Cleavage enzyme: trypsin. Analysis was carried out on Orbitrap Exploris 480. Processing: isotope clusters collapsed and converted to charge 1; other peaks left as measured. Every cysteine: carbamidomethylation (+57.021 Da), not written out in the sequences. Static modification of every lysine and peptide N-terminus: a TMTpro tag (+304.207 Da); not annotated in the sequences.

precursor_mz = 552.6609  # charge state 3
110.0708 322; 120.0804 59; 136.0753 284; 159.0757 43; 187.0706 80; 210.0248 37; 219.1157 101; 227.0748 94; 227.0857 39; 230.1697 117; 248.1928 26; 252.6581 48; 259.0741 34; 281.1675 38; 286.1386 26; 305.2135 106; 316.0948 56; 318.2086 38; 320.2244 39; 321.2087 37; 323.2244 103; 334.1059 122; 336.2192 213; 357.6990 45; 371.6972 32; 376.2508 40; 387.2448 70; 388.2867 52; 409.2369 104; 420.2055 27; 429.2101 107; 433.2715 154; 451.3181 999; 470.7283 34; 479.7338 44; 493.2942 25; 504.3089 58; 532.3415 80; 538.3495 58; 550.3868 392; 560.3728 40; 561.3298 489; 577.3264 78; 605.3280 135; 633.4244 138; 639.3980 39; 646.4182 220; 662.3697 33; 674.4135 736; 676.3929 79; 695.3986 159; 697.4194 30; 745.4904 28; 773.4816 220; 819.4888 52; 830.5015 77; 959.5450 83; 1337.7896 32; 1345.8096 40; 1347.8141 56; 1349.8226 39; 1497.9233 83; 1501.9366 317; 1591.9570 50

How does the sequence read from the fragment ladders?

From precursor m/z 552.6609 and charge 3+, the neutral mass comes to 1654.961 Da.

The y-ion series, read from the C-terminus, with a start of 19.018 (water plus a proton):
y1 451.3181: +432.3003 = K(+304.21)
y2 550.3868: +99.0687 = V
y3 697.4194: +147.0326 = M(+15.99)
Gap from the last y ion to MH+: 958.55 = a gap, not read here

b fragments, read from the N-terminus, starting with one proton (1.007):
b1 433.2715: +432.2642 = Q with the terminal +304.21
b2 504.3089: +71.0374 = A
b3 561.3298: +57.0209 = G
b4 674.4135: +113.0837 = L/I
b5 773.4816: +99.0681 = V
b6 830.5015: +57.0199 = G
b7 959.5450: +129.0435 = E
Step from the final b ion to the whole peptide (MH+ - H2O): 678.41 = a gap, not read here

The sequence assigned to this spectrum is QAGLVGEM(ox)VK, and its computed mass is 1654.957 Da. The steps do not tell L from I, so the letters chosen there are not shown by the ladders.

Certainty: 0.99
Marked peaks: 159.0757 [internal GE-CO], 187.0706 [internal GE], 286.1386 [internal VGE], 305.2135 [whole tag], 316.0948 [internal GEM(ox)-H2O], 334.1059 [internal GEM(ox)], 433.2715 [b1+], 451.3181 [y1+], 504.3089 [b2+], 550.3868 [y2+], 561.3298 [b3+], 633.4244 [y3-CH4SO+], 646.4182 [a4+], 674.4135 [b4+], 697.4194 [y3+], 745.4904 [a5+], 773.4816 [b5+], 819.4888 [y5-CH4SO+], 830.5015 [b6+], 959.5450 [b7+]